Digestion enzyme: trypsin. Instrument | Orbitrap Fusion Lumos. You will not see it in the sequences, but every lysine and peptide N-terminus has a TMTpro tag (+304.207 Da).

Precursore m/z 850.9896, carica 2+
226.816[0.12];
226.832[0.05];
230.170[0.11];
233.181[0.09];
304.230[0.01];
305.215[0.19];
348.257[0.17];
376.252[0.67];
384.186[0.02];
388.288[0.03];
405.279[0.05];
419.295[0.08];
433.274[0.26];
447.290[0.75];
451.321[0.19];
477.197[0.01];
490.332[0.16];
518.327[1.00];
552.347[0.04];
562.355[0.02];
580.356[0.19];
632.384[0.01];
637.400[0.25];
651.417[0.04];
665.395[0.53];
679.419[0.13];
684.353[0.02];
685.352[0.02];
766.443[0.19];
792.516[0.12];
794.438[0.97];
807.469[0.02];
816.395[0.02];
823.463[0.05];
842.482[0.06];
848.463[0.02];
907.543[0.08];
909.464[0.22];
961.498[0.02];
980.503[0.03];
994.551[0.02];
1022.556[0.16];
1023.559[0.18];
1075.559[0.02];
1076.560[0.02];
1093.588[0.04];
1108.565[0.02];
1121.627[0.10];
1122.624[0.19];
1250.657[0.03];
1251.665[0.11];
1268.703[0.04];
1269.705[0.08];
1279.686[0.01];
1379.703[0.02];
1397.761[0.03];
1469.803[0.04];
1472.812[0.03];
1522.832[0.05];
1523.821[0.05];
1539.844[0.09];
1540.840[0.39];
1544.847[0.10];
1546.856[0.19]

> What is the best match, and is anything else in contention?
QFVDDLVEK
ID confidence: firm

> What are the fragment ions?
[(305.215, "intact tag"), (405.279, "a1"), (433.274, "b1"), (451.321, "y1"), (477.197, "FVDD internal"), (552.347, "a2"), (562.355, "y2-H2O"), (580.356, "y2"), (651.417, "a3"), (679.419, "b3"), (766.443, "a4"), (792.516, "y4"), (794.438, "b4"), (842.482, "prec-NH3 2+"), (907.543, "y5"), (909.464, "b5"), (994.551, "a6"), (1022.556, "b6"), (1023.559, "b6 13C"), (1121.627, "b7"), (1250.657, "b8"), (1268.703, "y8")]